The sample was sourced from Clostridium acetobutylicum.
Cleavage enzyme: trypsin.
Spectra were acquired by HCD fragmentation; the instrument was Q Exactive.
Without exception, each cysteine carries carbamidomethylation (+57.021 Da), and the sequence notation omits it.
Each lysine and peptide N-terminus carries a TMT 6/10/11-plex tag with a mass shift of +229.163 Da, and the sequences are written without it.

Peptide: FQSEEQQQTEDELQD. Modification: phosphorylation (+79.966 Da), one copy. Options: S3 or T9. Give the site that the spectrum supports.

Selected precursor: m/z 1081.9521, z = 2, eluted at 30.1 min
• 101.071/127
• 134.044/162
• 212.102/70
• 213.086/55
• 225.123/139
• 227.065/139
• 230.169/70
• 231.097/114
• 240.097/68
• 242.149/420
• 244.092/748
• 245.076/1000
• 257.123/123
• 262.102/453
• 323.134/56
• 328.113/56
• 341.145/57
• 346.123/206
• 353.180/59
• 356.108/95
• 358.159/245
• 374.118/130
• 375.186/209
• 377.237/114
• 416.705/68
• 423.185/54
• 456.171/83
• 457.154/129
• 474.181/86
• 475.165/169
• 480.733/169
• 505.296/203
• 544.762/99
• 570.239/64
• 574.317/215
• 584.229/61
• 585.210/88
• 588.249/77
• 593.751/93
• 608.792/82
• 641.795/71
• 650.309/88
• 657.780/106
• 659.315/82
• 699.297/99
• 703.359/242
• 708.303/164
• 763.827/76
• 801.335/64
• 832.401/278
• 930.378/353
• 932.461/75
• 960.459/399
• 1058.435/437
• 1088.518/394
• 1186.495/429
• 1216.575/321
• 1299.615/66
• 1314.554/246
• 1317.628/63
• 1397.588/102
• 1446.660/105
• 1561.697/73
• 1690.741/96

There is a fit between b5 at 930.378, b6 at 1058.435 and b7 at 1186.495 and S3, and none between b5 at 930.378, b6 at 1058.435 and b7 at 1186.495 and T9. The site is S3, that is, FQS[+79.9663]EEQQQTEDELQD.

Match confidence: very strong, 99%
Assigned peaks:
m/z 134.044: y1
m/z 262.102: y2
m/z 375.186: y3
m/z 377.237: b1
m/z 505.296: b2
m/z 801.335: b4
m/z 930.378: b5
m/z 1058.435: b6
m/z 1186.495: b7
m/z 1314.554: b8
m/z 244.092: y2-H2O
m/z 245.076: y2-NH3
m/z 358.159: y3-NH3
m/z 574.317: b3-H3PO4
m/z 703.359: b4-H3PO4
m/z 832.401: b5-H3PO4
m/z 960.459: b6-H3PO4
m/z 1088.518: b7-H3PO4
m/z 1216.575: b8-H3PO4
m/z 1317.628: b9-H3PO4
m/z 1397.588: b9-H2O
m/z 1446.660: b10-H3PO4
m/z 1561.697: b11-H3PO4
m/z 1690.741: b12-H3PO4
m/z 213.086: int(TE-H2O)
m/z 231.097: int(TE)
m/z 242.149: int(LQ)
m/z 257.123: int(QQ)
m/z 328.113: int(TED-H2O)
m/z 346.123: int(TED)
m/z 356.108: int(EDE-H2O)
m/z 374.118: int(EDE)
m/z 474.181: int(QTED)
m/z 475.165: int(TEDE)
m/z 101.071: imm Q
m/z 230.169: tag ion